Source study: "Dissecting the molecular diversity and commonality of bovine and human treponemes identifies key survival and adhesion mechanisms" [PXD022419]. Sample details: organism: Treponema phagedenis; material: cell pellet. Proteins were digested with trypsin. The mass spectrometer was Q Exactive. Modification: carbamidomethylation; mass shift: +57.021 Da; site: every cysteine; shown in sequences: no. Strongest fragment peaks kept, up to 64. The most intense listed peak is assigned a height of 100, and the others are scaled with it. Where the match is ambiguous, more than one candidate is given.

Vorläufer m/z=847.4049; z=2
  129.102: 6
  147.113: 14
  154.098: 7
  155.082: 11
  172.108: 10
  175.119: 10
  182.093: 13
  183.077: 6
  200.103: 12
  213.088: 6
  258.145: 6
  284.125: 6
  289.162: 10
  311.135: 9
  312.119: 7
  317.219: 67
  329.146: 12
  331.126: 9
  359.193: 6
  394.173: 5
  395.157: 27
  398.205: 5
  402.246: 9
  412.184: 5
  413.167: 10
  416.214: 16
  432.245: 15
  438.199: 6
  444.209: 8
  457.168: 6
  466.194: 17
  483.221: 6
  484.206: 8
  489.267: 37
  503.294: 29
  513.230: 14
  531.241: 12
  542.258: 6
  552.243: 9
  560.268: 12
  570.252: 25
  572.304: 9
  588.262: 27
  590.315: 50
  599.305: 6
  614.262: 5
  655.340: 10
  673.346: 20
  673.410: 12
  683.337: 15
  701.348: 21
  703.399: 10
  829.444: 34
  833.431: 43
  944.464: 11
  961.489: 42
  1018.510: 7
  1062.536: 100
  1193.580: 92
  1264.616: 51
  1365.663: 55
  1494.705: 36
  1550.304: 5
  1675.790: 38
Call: QAETAMTQCGITLNR
Confidence: very strong
Modified residues: only the fixed ones | Chemical formula: C67H116N22O25S2 | Precursor mass error: +1.7 ppm | Intensity explained: 50% | Bond coverage: 11 of 14 | Protein match: Serine hydroxymethyltransferase (glyA, A0A0B7GS79) | Order taken from the database: Q1-A2, C9-I11
Matched peaks:
  129.102: 6 (n/a)
  147.113: 14 (n/a)
  154.098: 7 (n/a)
  155.082: 11 (n/a)
  172.108: 10 (a2)
  175.119: 10 (y1)
  182.093: 13 (b2-H2O)
  183.077: 6 (b2-NH3)
  200.103: 12 (b2)
  213.088: 6 (n/a)
  258.145: 6 (n/a)
  284.125: 6 (n/a)
  289.162: 10 (y2)
  311.135: 9 (b3-H2O)
  312.119: 7 (b3-NH3)
  317.219: 67 (n/a)
  329.146: 12 (b3)
  331.126: 9 (n/a)
  359.193: 6 (n/a)
  394.173: 5 (n/a)
  395.157: 27 (n/a)
  398.205: 5 (n/a)
  402.246: 9 (y3)
  412.184: 5 (b4-H2O)
  413.167: 10 (b4-NH3)
  416.214: 16 (n/a)
  432.245: 15 (n/a)
  438.199: 6 (n/a)
  444.209: 8 (n/a)
  457.168: 6 (n/a)
  466.194: 17 (n/a)
  483.221: 6 (b5-H2O)
  484.206: 8 (b5-NH3)
  489.267: 37 (n/a)
  503.294: 29 (y4)
  513.230: 14 (n/a)
  531.241: 12 (n/a)
  542.258: 6 (n/a)
  552.243: 9 (n/a)
  560.268: 12 (n/a)
  570.252: 25 (n/a)
  572.304: 9 (n/a)
  588.262: 27 (n/a)
  590.315: 50 (n/a)
  599.305: 6 (n/a)
  614.262: 5 (b6-H2O)
  655.340: 10 (n/a)
  673.346: 20 (n/a)
  673.410: 12 (n/a)
  683.337: 15 (y12++)
  701.348: 21 (n/a)
  703.399: 10 (n/a)
  829.444: 34 (n/a)
  833.431: 43 (y7)
  944.464: 11 (y8-NH3)
  961.489: 42 (y8)
  1018.510: 7 (n/a)
  1062.536: 100 (y9)
  1193.580: 92 (y10)
  1264.616: 51 (y11)
  1365.663: 55 (y12)
  1494.705: 36 (y13)
  1550.304: 5 (n/a)
  1675.790: 38 (n/a)